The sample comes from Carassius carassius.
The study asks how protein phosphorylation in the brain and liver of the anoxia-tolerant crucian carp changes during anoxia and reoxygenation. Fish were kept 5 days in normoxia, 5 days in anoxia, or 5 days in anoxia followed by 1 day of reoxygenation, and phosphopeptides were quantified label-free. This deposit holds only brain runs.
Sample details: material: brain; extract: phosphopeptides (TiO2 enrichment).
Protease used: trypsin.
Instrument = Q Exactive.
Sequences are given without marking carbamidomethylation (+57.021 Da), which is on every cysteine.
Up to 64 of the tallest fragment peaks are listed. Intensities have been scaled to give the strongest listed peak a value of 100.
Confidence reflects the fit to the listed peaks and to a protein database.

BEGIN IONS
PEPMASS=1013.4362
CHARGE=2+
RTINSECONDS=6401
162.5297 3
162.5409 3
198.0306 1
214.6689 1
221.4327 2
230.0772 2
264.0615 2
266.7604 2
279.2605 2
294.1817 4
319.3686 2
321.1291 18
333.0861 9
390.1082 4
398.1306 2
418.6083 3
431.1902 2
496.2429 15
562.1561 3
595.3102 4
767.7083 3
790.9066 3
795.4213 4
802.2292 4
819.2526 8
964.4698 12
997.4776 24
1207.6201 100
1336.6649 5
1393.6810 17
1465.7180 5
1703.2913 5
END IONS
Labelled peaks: 294.1817 y2, 496.2429 y4, 595.3102 y5, 795.4213 y7, 997.4776 y9, 1207.6201 y11, 1336.6649 y12, 1393.6810 y13, 230.0772 b2, 390.1082 b3, 562.1561 b5, 819.2526 b8, 802.2292 b8-NH3, 333.0861 internal DCG
Match: NDCGDAGEPISDSLVSDFK
Confidence: near certain
Other candidates: nothing close
Modifications: only the fixed ones; Molecular formula: C83H128N22O35S; Error: -2.7 ppm; Intensity explained: 75%; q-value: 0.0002; Neutral mass: 2024.858 Da; Order not fixed by the main ion series: N1-D2, G4-D5, P9-I10, S11-D12, S13-L14, S16-D17, F18-K19